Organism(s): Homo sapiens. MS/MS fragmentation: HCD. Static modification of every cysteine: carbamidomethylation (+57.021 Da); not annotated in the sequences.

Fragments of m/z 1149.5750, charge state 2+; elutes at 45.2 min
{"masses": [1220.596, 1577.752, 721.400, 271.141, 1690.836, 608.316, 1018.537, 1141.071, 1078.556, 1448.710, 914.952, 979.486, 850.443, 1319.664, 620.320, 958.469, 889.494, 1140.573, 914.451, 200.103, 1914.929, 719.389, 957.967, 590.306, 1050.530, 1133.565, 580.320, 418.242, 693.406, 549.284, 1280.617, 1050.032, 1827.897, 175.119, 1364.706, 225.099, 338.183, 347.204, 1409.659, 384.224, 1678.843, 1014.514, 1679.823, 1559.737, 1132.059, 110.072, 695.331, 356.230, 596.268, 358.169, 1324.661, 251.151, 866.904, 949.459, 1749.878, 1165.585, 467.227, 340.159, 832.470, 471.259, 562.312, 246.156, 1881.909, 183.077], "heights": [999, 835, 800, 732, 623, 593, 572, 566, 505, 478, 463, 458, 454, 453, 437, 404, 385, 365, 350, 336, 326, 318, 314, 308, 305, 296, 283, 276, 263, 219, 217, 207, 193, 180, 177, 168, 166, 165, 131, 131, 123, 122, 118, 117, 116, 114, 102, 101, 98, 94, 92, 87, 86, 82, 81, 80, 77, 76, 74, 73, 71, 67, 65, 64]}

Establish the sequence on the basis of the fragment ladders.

The 2+ precursor ion, m/z 1149.5750, has neutral mass 2297.135 Da.

y ladder, starting at 19.018 for water plus a proton, read from the C-terminus:
y1 175.119: +156.101 = R
y2 246.156: +71.037 = A
y3 347.204: +101.048 = T
y4 418.242: +71.038 = A
y5 549.284: +131.042 = M
y6 620.320: +71.036 = A
y7 719.389: +99.069 = V
y8 832.470: +113.081 = L/I
y9 889.494: +57.024 = G
y10 1018.537: +129.043 = E
y11 1133.565: +115.028 = D
y12 1220.596: +87.031 = S
y13 1319.664: +99.068 = V
y14 1448.710: +129.046 = E
y15 1577.752: +129.042 = E
y16 1690.836: +113.084 = L/I
y17 1827.897: +137.061 = H
y18 1914.929: +87.032 = S
Step from the final y ion to the whole peptide (MH+): 383.21 = residues left unassigned

The b series is read from the N-terminus and starts from a proton (1.007):
b2 200.103: +199.096 = a gap that fits A + Q (order open)
b3 271.141: +71.038 = A
b4 384.224: +113.083 = L/I
b5 471.259: +87.035 = S
b6 608.316: +137.057 = H
b7 721.400: +113.084 = L/I
b8 850.443: +129.043 = E
b9 979.486: +129.043 = E
b10 1078.556: +99.070 = V
b11 1165.585: +87.029 = S
b12 1280.617: +115.032 = D
b13 1409.659: +129.042 = E
b 1678.843: +269.184 = a gap that fits L/I + R (order open)
b 1749.878: +71.035 = A

Result: <199.096>ALSHLEEVSDEGLVAMATAR, incomplete where a mass is shown. Any L could be I.

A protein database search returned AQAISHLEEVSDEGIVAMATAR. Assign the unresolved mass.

The gap of 199.096 is AQ, calculated 199.096.
The peptide's calculated mass is 2297.132 Da.

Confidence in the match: 99%
Fragment annotation:
110.07 → immonium H
175.12 → y1
183.08 → b2-17
200.10 → b2
225.10 → internal SH
246.16 → y2
251.15 → internal HL
271.14 → b3
338.18 → internal ISH
347.20 → y3
356.23 → a4
384.22 → b4
418.24 → y4
467.23 → internal SHLE
471.26 → b5
549.28 → y5
580.32 → a6
590.31 → b6-18
608.32 → b6
620.32 → y6
693.41 → a7
719.39 → y7
721.40 → b7
832.47 → y8
850.44 → b8
889.49 → y9
914.45 → y17^2+
914.95 → y17^2+ isotope
949.46 → y18-17^2+
957.97 → y18^2+
958.47 → y18^2+ isotope
979.49 → b9
1014.51 → y19^2+
1018.54 → y10
1050.03 → y20^2+
1050.53 → y20^2+ isotope
1078.56 → b10
1133.57 → y11
1140.57 → p-18^2+
1141.07 → p-17^2+
1165.59 → b11
1220.60 → y12
1280.62 → b12
1319.66 → y13
1409.66 → b13
1448.71 → y14
1559.74 → y15-18
1577.75 → y15
1678.84 → b16
1690.84 → y16
1749.88 → b17
1827.90 → y17
1914.93 → y18